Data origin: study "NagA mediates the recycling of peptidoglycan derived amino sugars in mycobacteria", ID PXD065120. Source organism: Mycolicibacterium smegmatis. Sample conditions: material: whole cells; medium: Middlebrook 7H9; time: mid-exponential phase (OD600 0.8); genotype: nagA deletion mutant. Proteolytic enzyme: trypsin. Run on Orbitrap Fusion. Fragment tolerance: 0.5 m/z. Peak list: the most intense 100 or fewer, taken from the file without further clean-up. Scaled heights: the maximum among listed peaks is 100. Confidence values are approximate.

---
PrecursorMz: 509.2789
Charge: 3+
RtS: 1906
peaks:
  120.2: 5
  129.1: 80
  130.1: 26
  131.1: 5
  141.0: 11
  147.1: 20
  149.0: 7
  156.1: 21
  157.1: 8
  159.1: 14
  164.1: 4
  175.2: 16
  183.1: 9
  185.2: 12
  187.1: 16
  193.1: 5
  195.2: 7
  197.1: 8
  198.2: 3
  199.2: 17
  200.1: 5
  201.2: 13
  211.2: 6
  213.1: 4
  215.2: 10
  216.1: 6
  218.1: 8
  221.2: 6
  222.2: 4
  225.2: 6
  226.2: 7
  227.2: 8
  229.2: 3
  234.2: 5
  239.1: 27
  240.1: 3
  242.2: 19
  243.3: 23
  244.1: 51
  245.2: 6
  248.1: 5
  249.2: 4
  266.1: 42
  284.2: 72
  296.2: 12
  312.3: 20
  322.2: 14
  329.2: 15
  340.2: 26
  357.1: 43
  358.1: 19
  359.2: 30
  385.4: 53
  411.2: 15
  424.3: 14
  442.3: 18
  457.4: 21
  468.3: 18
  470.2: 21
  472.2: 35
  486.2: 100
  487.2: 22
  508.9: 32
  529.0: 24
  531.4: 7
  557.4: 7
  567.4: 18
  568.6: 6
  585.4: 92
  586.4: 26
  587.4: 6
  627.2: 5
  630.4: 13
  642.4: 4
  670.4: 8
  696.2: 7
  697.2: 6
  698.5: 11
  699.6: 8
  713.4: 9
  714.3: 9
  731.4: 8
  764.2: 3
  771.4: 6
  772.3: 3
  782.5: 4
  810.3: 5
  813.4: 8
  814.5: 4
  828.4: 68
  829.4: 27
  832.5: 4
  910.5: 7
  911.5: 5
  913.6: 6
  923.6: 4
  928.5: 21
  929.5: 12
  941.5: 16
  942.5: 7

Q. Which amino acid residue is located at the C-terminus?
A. The residue is lysine (K).

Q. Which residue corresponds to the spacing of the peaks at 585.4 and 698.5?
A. Difference 113.1, in line with leucine or isoleucine (L/I) (residue mass 113.1).

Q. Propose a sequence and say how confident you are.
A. GGELLKDDIVTTHK (confidence 98%)

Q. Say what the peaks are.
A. 147.1 -> y1; 284.2 -> y2; 385.4 -> y3; 193.1 -> y3^2; 486.2 -> y4; 585.4 -> y5; 698.5 -> y6; 813.4 -> y7; 928.5 -> y8; 529.0 -> y9^2; 244.1 -> b3; 470.2 -> b5; 713.4 -> b7; 828.4 -> b8; 941.5 -> b9; 129.1 -> y1-H2O; 266.1 -> y2-H2O; 468.3 -> y4-H2O; 567.4 -> y5-H2O; 910.5 -> y8-H2O; 226.2 -> b3-H2O; 923.6 -> b9-H2O; 329.2 -> a4; 442.3 -> a5; 357.1 -> b4 or b7^2; 487.2 -> y4+i; 568.6 -> y5-H2O+i; 586.4 -> y5+i; 814.5 -> y7+i; 829.4 -> b8+i; 929.5 -> y8+i; 942.5 -> b9+i

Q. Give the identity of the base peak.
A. The ion at m/z 486.2 is y4, corresponding to the last 4 residues (TTHK), charge 1+.

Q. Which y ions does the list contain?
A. y1, y2, y3, y4, y5, y6, y7, y8 and y9.